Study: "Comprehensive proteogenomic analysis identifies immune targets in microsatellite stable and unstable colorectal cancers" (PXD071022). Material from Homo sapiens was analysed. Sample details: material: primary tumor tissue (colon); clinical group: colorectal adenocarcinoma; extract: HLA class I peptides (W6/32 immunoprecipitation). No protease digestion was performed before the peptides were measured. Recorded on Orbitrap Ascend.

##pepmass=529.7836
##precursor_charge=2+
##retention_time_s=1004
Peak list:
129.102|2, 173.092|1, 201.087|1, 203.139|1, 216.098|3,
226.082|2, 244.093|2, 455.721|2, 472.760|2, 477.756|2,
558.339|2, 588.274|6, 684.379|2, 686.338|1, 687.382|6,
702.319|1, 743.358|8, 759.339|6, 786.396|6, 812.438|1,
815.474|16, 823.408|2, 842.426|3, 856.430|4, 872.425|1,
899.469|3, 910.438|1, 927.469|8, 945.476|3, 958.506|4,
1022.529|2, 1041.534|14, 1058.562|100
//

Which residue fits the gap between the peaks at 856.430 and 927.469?
The gap comes to 71.039. The residue that fits is alanine (A), residue mass 71.037.

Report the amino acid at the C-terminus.
L/I = leucine or isoleucine.

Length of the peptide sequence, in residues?
9 residues long.

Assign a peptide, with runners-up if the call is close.
  NEKERQAAL	0.99

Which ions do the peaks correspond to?
y2 = 203.139 | y5 = 558.339 | y6 = 687.382 | y7 = 815.474 | y8(2+) = 472.760 | b2 = 244.093 | b7 = 856.430 | b8 = 927.469 | b2-H2O = 226.082 | b8-NH3 = 910.438 | b8-NH3(2+) = 455.721 | a2 = 216.098 | a8 = 899.469 | prec = 1058.562

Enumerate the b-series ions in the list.
b2, b7 and b8.